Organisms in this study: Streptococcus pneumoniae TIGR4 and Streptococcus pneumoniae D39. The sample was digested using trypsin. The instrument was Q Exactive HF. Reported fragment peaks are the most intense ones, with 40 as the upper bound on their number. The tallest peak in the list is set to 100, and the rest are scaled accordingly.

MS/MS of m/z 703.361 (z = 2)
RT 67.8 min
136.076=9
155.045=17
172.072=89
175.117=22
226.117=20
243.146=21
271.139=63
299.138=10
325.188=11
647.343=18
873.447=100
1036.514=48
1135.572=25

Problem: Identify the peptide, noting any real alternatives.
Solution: GNVVYPEMLVER [almost certain, 99%]

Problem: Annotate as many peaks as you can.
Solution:
y1 +R: 175.12
y5: 647.34
y7 +PE: 873.45
y8 +Y: 1036.51
y9 +V: 1135.57
b2 +GN: 172.07
b3 +V: 271.14
b2-NH3: 155.05
a3: 243.15
imm. Y: 136.08

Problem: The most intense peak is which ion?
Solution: The peak at m/z 873.447 is the ion y7, which here means the last 7 residues (PEMLVER), charge 1+.

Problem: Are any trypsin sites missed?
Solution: Count: 0.

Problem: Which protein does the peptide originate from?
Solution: Methionine--tRNA ligase (metG, P67580, Streptococcus pneumoniae), residues 315 to 326.

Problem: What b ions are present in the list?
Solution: b2 and b3.